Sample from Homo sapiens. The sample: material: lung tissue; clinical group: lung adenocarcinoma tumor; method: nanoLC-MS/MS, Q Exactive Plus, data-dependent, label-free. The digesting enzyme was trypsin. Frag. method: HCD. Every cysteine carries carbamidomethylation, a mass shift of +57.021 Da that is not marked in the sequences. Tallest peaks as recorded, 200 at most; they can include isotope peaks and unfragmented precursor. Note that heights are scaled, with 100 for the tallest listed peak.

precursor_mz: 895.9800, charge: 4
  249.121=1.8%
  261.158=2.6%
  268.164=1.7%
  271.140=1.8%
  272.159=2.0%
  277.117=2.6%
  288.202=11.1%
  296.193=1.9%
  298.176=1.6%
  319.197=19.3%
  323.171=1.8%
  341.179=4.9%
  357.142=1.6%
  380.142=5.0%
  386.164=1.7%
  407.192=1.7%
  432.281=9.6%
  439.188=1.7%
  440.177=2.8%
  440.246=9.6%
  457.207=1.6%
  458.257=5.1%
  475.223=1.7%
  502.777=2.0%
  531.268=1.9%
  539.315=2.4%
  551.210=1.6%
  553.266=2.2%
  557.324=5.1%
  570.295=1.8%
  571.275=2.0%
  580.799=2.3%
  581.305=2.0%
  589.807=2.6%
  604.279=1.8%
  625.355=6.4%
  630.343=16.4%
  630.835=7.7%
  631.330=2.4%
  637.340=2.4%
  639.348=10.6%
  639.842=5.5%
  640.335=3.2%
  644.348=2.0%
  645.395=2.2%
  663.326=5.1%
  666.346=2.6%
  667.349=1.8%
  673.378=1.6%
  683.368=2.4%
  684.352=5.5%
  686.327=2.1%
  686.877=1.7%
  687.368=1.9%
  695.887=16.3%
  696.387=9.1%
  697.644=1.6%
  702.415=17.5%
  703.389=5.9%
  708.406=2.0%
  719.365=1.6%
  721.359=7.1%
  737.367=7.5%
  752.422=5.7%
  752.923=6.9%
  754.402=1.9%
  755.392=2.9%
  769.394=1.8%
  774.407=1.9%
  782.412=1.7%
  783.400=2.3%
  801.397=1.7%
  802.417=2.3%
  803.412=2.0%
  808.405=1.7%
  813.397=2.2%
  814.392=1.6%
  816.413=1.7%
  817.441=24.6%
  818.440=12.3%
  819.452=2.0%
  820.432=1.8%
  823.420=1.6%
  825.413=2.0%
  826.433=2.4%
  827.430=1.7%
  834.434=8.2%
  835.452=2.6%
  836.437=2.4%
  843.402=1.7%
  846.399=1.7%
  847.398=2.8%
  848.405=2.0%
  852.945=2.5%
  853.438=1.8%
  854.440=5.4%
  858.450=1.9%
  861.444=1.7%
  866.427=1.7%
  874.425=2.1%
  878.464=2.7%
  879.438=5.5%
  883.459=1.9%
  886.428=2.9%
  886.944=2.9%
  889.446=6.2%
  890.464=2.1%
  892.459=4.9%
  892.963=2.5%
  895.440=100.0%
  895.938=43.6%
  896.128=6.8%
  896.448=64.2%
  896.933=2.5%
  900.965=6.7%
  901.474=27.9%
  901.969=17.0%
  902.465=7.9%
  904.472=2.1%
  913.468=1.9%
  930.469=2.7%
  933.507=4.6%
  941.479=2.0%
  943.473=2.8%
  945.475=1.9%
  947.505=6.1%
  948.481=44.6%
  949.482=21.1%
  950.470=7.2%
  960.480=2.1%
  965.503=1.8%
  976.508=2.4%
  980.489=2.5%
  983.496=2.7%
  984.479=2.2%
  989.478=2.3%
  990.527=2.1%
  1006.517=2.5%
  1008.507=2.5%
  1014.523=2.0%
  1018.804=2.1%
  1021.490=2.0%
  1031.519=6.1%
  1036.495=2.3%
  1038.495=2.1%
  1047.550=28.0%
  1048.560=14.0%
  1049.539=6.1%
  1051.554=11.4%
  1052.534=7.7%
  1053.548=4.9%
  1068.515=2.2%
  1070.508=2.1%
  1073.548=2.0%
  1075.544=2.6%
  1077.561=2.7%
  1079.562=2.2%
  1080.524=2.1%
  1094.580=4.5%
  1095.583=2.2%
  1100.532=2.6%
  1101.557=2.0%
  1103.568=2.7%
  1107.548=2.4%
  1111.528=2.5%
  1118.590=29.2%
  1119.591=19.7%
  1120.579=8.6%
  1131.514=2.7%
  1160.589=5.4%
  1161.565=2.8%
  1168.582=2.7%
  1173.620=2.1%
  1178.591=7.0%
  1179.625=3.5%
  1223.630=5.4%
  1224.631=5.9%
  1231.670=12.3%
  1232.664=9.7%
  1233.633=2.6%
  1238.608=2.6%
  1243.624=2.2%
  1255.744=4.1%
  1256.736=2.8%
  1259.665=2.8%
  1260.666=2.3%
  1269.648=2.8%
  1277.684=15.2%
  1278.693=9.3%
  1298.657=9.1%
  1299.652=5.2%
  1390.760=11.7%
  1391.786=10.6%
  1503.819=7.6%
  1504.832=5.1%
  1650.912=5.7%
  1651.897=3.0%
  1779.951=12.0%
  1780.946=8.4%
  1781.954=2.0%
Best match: GITSVVPSHQATVLLFEPSN[+0.9840]GTLLAVMDGNVITAK (95%)
Modifications: deamidation on N20
Mass error: +1.4 ppm
Intensity explained: 47%
Residues whose order the peaks leave open: G1-T3, S4-V5, S19-L23, N30-V31, T33-K35
Fragment matches: y9 948.48; y11 1118.59; y10 1047.55; y18^2 901.47; y8 817.44; y9 iso1 949.48; y11 iso1 1119.59; y3 319.20; y7 702.42; y18^2 iso1 901.97; b13-18^2 630.34; b14^2 695.89; b13 1277.68; y10 iso1 1048.56; y12 1231.67; y8 iso1 818.44; b17 1779.95; b14 1390.76; b13^2 639.35; y12 iso1 1232.66; y4 432.28; b5-18 440.25; b13 iso1 1278.69; b14^2 iso1 696.39; b17 iso1 1780.95; y18^2 iso2 902.47; b13-17^2 630.84; b15^2 iso1 752.92; b20-17^2 1031.52; y27^3 947.51; b15^2 752.42; b16 1650.91; b12-18 1160.59; b24-17^2 1223.63; b6 557.32; b5 458.26; y18-18^2 892.46; b4-18 341.18; b13-18 1259.67; b11 1077.56; y9-18 930.47; b9 878.46; internal LF 261.16; b12^2 589.81; internal FE 277.12; y18-18^2 iso1 892.96; y17^2 852.95; b10 1006.52; y28^3 976.51; b6-18 539.32; b13-18 iso1 1260.67; b12-18^2 580.80; y6 645.40; y11-17 1101.56; internal PSN[+0.9840]GTL 571.28; b12-18^2 iso1 581.31; b17 iso2 1781.95; b3 272.16; b14-17^2 687.37; internal FE-28 249.12; internal GNV 271.14; internal DGNV 386.16; b14-18^2 686.88; internal PSN[+0.9840]G 357.14